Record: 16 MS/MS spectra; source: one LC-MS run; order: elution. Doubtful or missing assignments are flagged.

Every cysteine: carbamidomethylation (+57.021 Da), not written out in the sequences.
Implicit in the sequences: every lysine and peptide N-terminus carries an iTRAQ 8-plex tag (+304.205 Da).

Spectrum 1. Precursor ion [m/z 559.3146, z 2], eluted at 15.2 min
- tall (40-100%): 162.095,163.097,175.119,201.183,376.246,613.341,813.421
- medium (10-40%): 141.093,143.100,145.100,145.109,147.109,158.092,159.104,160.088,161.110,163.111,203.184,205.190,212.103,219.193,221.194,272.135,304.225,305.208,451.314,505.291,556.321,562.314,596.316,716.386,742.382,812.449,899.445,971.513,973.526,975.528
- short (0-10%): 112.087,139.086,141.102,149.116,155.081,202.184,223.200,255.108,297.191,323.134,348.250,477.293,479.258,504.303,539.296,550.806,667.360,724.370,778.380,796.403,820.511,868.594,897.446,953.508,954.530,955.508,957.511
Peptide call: AEGPGLNR
Probability correct: 0.99
Matched peaks: y1 at 175.119, y5 at 556.321, y6 at 613.341, y7 at 742.382, b1 at 376.246, b2 at 505.291, b3 at 562.314, b5 at 716.386, y1-NH3 at 158.092, y2-NH3 at 272.135, y5-NH3 at 539.296, y6-NH3 at 596.316, y7-H2O at 724.370, a1 at 348.250, a2 at 477.293, parent-NH3++ at 550.806, internal GPG at 212.103, immonium R-NH3 at 112.087

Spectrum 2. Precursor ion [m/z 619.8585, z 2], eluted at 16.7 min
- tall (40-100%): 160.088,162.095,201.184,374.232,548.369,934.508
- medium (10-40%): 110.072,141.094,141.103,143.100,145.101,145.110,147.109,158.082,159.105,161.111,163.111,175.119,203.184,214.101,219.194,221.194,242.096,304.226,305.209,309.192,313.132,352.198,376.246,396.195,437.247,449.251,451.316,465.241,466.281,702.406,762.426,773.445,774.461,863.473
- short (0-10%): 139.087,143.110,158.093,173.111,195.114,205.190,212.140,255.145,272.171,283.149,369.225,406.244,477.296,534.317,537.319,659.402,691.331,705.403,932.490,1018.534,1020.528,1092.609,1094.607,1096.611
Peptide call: ATGPAAPPPR
Probability correct: 0.99
Matched peaks: y1 at 175.119, y2 at 272.171, y3 at 369.225, y4 at 466.281, y5 at 537.319, y7 at 705.403, y8 at 762.426, y9 at 863.473, b1 at 376.246, b2 at 477.296, b3 at 534.317, b5 at 702.406, b6 at 773.445, y1-NH3 at 158.093, y2-NH3 at 255.145, y3-NH3 at 352.198, y4-NH3 at 449.251

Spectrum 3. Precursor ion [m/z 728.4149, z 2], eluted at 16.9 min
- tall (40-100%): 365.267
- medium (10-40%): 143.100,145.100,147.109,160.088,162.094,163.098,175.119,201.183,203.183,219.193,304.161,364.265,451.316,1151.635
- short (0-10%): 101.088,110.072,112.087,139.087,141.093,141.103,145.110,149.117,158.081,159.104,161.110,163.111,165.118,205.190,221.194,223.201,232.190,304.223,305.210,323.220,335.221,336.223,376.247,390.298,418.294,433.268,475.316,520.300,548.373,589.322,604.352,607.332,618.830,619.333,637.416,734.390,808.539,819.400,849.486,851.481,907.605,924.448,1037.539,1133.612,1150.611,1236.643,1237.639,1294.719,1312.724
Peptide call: QSSPDSVK
Probability correct: 0.90
Matched peaks: y1 at 451.316, y3 at 637.416, y5 at 849.486, b1 at 433.268, b2 at 520.300, b3 at 607.332, b5 at 819.400, b3-H2O at 589.322, intact tag at 305.210

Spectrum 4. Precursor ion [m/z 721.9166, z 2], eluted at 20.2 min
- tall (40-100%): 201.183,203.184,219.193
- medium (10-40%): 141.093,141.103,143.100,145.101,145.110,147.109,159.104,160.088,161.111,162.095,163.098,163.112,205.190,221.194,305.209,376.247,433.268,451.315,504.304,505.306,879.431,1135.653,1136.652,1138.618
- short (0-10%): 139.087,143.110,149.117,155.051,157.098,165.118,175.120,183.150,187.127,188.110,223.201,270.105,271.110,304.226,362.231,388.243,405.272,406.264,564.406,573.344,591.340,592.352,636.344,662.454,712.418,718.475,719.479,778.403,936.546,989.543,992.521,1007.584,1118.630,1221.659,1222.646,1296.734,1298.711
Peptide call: TTEQDLK
Probability correct: 0.70
Alternatives: AGDTETLK - 0.10; something unlisted - 0.20
More than one peptide fits the precursor and some of the fragments.
Matched peaks, taking the likeliest candidate: y1 at 451.315, y2 at 564.406, y5 at 936.546, b1 at 406.264, b3 at 636.344, b5 at 879.431, b6 at 992.521

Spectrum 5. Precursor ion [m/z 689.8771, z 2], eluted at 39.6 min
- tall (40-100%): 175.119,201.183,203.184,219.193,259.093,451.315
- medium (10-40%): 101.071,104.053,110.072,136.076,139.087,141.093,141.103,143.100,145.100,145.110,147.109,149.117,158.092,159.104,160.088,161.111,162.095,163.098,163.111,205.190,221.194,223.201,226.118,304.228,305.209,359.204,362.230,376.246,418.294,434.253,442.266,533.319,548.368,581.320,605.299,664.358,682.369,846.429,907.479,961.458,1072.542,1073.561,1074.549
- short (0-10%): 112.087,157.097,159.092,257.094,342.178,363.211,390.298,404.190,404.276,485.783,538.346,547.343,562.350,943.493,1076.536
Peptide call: IDSLLENDR
Probability correct: 0.95
Matched peaks: y1 at 175.119, y3 at 404.190, y7 at 846.429, y8 at 961.458, b1 at 418.294, b2 at 533.319, y1-NH3 at 158.092, a1 at 390.298, immonium R-NH3 at 112.087

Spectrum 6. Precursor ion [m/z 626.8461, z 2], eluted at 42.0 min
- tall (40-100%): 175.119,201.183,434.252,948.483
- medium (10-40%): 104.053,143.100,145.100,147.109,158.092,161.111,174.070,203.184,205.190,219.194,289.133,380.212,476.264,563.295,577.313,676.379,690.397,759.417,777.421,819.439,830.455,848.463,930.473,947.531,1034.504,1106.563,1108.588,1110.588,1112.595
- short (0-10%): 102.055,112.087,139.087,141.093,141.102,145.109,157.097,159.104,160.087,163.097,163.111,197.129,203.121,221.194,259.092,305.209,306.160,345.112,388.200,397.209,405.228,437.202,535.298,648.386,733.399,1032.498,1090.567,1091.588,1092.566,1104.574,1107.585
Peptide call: EELTAVMR
Probability correct: 0.99
Matched peaks: y1 at 175.119, y2 at 306.160, y3 at 405.228, y4 at 476.264, y5 at 577.313, y6 at 690.397, y7 at 819.439, b1 at 434.252, b2 at 563.295, b3 at 676.379, b4 at 777.421, b5 at 848.463, b6 at 947.531, y1-NH3 at 158.092, y2-NH3 at 289.133, y3-NH3 at 388.200, b4-H2O at 759.417, b5-H2O at 830.455, a2 at 535.298, a3 at 648.386, immonium E at 102.055, immonium M at 104.053, immonium R-NH3 at 112.087, intact tag at 305.209

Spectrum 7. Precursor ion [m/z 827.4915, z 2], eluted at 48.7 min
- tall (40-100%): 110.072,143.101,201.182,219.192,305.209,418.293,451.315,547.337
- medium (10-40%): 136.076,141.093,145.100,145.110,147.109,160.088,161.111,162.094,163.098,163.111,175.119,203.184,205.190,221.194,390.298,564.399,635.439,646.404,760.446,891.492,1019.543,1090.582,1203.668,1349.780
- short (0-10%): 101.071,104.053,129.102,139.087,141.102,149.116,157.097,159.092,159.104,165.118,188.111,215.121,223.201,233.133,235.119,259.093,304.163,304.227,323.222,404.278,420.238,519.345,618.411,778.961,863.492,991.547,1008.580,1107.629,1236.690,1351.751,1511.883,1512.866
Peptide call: LEVNMQALK
Probability correct: 0.99
Matched peaks: y1 at 451.315, y2 at 564.399, y3 at 635.439, y6 at 1008.580, y7 at 1107.629, y8 at 1236.690, b1 at 418.293, b2 at 547.337, b3 at 646.404, b4 at 760.446, b5 at 891.492, b6 at 1019.543, b7 at 1090.582, b8 at 1203.668, y6-NH3 at 991.547, a1 at 390.298, a2 at 519.345, a3 at 618.411, a5 at 863.492, immonium Q at 101.071, immonium M at 104.053, intact tag at 305.209

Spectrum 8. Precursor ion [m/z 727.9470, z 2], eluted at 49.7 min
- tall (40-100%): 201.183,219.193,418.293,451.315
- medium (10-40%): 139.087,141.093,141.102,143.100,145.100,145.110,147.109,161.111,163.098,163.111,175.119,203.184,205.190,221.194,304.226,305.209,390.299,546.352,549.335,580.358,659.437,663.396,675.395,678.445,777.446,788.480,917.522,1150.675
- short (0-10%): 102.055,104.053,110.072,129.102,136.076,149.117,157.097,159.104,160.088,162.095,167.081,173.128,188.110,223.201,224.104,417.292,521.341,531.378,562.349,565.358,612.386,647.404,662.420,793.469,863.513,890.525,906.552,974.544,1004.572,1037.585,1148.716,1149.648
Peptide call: LMLDLNK
Probability correct: 0.99
Matched peaks: y1 at 451.315, y2 at 565.358, y3 at 678.445, y4 at 793.469, y5 at 906.552, y6 at 1037.585, b1 at 418.293, b2 at 549.335, b3 at 662.420, b4 at 777.446, b5 at 890.525, b6 at 1004.572, a1 at 390.299, a2 at 521.341, immonium M at 104.053, intact tag at 305.209

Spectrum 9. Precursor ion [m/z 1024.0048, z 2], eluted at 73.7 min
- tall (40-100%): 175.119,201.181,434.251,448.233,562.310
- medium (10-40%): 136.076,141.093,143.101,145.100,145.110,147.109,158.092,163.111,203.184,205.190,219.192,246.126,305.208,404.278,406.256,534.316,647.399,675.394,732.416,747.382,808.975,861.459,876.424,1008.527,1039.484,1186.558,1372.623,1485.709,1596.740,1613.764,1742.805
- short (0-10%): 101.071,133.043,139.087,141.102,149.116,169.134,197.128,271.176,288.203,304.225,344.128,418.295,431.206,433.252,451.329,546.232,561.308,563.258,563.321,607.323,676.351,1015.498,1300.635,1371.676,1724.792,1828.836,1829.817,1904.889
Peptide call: EQLGEFYEALDCLR
Probability correct: 0.99
Matched peaks: y1 at 175.119, y2 at 288.203, y3 at 448.233, y4 at 563.258, y5 at 676.351, y6 at 747.382, y7 at 876.424, y8 at 1039.484, y9 at 1186.558, y11 at 1372.623, y12 at 1485.709, y13 at 1613.764, b1 at 434.251, b2 at 562.310, b3 at 675.394, b4 at 732.416, b5 at 861.459, b6 at 1008.527, b8 at 1300.635, b9 at 1371.676, y1-NH3 at 158.092, y2-NH3 at 271.176, y3-NH3 at 431.206, y4-NH3 at 546.232, y13-NH3 at 1596.740, b12-NH3 at 1742.805, a1 at 406.256, a2 at 534.316, a3 at 647.399, parent-NH3++ at 1015.498, immonium Q at 101.071, immonium C(cam) at 133.043, immonium Y at 136.076

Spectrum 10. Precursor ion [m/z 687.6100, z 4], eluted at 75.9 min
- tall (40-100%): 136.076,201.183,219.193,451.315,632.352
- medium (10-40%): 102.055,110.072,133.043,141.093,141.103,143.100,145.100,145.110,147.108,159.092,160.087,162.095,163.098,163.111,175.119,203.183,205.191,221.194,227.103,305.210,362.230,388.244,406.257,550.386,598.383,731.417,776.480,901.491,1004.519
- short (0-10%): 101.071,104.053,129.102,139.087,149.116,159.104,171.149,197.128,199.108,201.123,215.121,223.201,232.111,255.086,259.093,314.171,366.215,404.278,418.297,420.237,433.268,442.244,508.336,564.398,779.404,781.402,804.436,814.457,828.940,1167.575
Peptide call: TPEVTCVVVDVSHEDPEVK
Probability correct: 0.90
Matched peaks: y1 at 451.315, y2 at 550.386, y4 at 776.480, y11++ at 779.404, y12++ at 828.940, y18+++ at 781.402, b1 at 406.257, b3 at 632.352, b4 at 731.417, b5-H2O at 814.457, internal VVD at 314.171, immonium E at 102.055, immonium H at 110.072, immonium C(cam) at 133.043, intact tag at 305.210

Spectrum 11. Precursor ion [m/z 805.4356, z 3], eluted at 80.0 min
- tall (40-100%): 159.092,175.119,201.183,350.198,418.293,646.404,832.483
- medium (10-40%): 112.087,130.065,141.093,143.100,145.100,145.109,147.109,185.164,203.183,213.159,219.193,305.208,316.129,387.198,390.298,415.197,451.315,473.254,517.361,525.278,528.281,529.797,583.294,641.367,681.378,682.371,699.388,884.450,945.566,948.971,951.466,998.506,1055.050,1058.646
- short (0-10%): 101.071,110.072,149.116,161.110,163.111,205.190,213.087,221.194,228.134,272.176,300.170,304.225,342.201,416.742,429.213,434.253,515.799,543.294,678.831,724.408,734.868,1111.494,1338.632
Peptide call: LVEWIIVQCGPDVGRPDR picked at isotope +1
Probability correct: 0.90
Matched peaks: y1 at 175.119, y3 at 387.198, y4 at 543.294, y6 at 699.388, y6++ at 350.198, y13++ at 734.868, y15++ at 884.450, y16++ at 948.971, y17++ at 998.506, b1 at 418.293, b2 at 517.361, b3 at 646.404, b4 at 832.483, b5 at 945.566, b6 at 1058.646, y5-NH3 at 583.294, y6-H2O at 681.378, y9-NH3 at 951.466, y10-NH3 at 1111.494, y12-NH3 at 1338.632, a1 at 390.298, internal IV-CO at 185.164, internal PD at 213.087, internal IV at 213.159, internal VQ at 228.134, internal WI-CO at 272.176, internal WI at 300.170, internal EW at 316.129, internal VEW at 415.197, internal EWI at 429.213, internal PDVGR at 525.278, internal VEWI at 528.281, immonium Q at 101.071, immonium R-NH3 at 112.087, immonium W at 159.092

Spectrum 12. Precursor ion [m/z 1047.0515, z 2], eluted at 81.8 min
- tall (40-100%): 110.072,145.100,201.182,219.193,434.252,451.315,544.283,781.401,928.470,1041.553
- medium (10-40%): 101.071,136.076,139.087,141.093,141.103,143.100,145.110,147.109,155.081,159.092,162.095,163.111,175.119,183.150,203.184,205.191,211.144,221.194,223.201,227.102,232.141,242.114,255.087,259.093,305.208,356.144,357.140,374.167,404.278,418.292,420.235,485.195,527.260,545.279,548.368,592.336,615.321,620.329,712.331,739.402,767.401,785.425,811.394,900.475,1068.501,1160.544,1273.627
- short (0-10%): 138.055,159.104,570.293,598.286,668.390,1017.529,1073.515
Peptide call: EWFWDLATGTMK
Probability correct: 0.90
Matched peaks: y1 at 451.315, b1 at 434.252, b2 at 620.329, b3 at 767.401, b5 at 1068.501, a2 at 592.336, a3 at 739.402, immonium W at 159.092, intact tag at 305.208

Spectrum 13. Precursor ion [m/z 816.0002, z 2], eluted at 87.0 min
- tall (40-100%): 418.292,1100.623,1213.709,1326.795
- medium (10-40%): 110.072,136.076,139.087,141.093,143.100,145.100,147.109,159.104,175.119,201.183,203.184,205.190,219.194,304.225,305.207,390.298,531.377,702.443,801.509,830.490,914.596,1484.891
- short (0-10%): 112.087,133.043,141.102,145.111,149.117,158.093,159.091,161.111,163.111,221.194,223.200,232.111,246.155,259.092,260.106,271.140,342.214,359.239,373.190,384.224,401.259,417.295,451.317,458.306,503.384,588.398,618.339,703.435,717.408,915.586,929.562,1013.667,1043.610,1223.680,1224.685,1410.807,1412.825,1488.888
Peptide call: LLGNVLVCVLAR
Probability correct: 0.99
Matched peaks: y1 at 175.119, y2 at 246.155, y3 at 359.239, y4 at 458.306, y5 at 618.339, y6 at 717.408, y7 at 830.490, y8 at 929.562, y9 at 1043.610, y10 at 1100.623, y11 at 1213.709, b1 at 418.292, b2 at 531.377, b3 at 588.398, b4 at 702.443, b5 at 801.509, b6 at 914.596, b7 at 1013.667, y1-NH3 at 158.093, y3-NH3 at 342.214, a1 at 390.298, a2 at 503.384, internal VC-CO at 232.111, internal VC at 260.106, internal GNV at 271.140, internal LVC at 373.190, internal LGNV at 384.224, immonium R-NH3 at 112.087, immonium C(cam) at 133.043

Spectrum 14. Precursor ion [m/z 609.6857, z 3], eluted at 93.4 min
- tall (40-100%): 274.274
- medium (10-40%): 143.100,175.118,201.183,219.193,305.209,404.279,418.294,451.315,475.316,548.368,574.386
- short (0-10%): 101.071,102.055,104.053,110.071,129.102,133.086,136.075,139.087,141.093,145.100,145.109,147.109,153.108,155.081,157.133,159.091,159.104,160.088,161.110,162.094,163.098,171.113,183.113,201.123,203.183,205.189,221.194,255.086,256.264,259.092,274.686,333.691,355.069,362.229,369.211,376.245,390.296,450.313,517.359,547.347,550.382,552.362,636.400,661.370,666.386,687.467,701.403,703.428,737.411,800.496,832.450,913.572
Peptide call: VAVIQFSDDPK
Probability correct: 0.98
Matched peaks: y1 at 451.315, y2 at 548.368, y2++ at 274.686, b1 at 404.279, b2 at 475.316, b3 at 574.386, b4 at 687.467, immonium Q at 101.071, intact tag at 305.209

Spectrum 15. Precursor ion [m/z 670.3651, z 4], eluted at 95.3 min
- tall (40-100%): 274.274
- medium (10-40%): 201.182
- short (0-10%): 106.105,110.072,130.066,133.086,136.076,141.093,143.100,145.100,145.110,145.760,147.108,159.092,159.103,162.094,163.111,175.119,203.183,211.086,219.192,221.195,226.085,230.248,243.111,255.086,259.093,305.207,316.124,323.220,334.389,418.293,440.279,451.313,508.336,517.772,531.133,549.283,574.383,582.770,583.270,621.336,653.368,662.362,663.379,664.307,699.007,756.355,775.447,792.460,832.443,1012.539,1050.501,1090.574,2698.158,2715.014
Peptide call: EDLIWELLNQAQEHFGK
Probability correct: 0.99
Matched peaks: y1 at 451.313, y2 at 508.336, y4 at 792.460, b2 at 549.283, b3 at 662.362, b4 at 775.447, b6 at 1090.574, b14++ at 1012.539, immonium H at 110.072, immonium W at 159.092

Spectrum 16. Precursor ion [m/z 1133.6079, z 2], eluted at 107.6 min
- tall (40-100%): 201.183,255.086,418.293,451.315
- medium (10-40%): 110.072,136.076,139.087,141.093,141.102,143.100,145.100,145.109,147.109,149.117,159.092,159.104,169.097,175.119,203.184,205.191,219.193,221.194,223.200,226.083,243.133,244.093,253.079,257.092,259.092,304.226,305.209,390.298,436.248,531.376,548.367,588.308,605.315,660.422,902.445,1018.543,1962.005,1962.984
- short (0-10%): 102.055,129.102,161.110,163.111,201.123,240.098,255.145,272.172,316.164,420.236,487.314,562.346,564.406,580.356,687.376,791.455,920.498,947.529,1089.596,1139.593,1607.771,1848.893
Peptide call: LLEMEEQAAFLVGSATPR
Probability correct: 0.99
Matched peaks: y1 at 175.119, y2 at 272.172, y6 at 588.308, y7 at 687.376, y9 at 947.529, y10 at 1018.543, y11 at 1089.596, y17 at 1848.893, b1 at 418.293, b2 at 531.376, b3 at 660.422, b4 at 791.455, b5 at 920.498, y2-NH3 at 255.145, a1 at 390.298, immonium E at 102.055, intact tag at 305.209

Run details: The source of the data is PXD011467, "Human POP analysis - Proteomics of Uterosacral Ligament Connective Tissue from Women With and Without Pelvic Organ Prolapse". The sample was taken from Homo sapiens. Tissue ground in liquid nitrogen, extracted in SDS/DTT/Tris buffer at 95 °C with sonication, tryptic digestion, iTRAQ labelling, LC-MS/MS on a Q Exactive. Experimental condition: material: uterosacral ligament connective tissue. Digestion enzyme: trypsin. The mass spectrometer used for acquisition was Q Exactive.